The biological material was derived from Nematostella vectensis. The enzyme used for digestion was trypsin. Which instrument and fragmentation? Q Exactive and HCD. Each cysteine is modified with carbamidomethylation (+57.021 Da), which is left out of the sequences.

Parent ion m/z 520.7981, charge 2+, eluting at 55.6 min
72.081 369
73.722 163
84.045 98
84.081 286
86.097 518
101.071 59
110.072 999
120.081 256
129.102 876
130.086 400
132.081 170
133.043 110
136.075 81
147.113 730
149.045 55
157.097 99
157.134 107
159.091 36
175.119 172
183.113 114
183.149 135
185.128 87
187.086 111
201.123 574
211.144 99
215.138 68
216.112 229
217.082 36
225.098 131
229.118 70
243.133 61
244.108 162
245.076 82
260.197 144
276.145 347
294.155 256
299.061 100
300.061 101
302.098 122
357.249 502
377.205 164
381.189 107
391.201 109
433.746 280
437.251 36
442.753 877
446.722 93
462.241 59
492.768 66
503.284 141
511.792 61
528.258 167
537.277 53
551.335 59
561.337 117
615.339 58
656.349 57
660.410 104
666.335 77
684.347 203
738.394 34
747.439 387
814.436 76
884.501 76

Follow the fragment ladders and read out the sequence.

Neutral mass 1039.582 Da (precursor m/z 520.7981, 2+).

y ladder from the C-terminus, baseline water + proton = 19.018:
y1 147.113: +128.095 = K
y2 260.197: +113.084 = L/I
y3 357.249: +97.052 = P
y5 561.337: +204.088 = a gap consistent with F + G
y6 660.410: +99.073 = V
y7 747.439: +87.029 = S
y8 884.501: +137.062 = H
Intact peptide (MH+) less the final y ion: 156.09 = a gap consistent with R, or G + V

b series read N-terminus first; origin at a proton (1.007):
b(n) 157.097: +156.090 = a gap consistent with R, or G + V
b(n) 294.155: +137.058 = H
b(n) 381.189: +87.034 = S
b(n) 537.277: +156.088 = a gap consistent with R, or G + V
b(n) 684.347: +147.070 = F
Last b -> MH+ - H2O (whole peptide): 338.23 = an unread stretch

The complement of y 561.337 lies 57.02 from b 537.277: G

So far the sequence reads [156.090 Da]HSVGFPLK, with masses in place of the unread parts. Read L as L or I.

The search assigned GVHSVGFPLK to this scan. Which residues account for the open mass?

The gap of 156.090 is GV, calculated 156.090.
The peptide's calculated mass is 1039.581 Da.

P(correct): 0.99
Fragment matches: {"y1 +K": 147.113, "y2 +L": 260.197, "y3 +P": 357.249, "y5 +GF": 561.337, "y6 +V": 660.410, "y7 +S": 747.439, "y8 +H": 884.501, "y8++": 442.753, "b2 +GV": 157.097, "b3 +H": 294.155, "b4 +S": 381.189, "b6 +VG": 537.277, "b7 +F": 684.347, "b8++ +P": 391.201, "y1-NH3": 130.086, "y8-H2O++": 433.746, "b3-H2O": 276.145, "b5-H2O": 462.241, "b7-H2O": 666.335, "a2": 129.102, "a7": 656.349, "precursor-H2O++": 511.792, "int PL-CO": 183.149, "int PL": 211.144, "int HS": 225.098, "imm(V)": 72.081, "imm(K-NH3)": 84.081, "imm(L/I)": 86.097, "imm(H)": 110.072, "imm(F)": 120.081}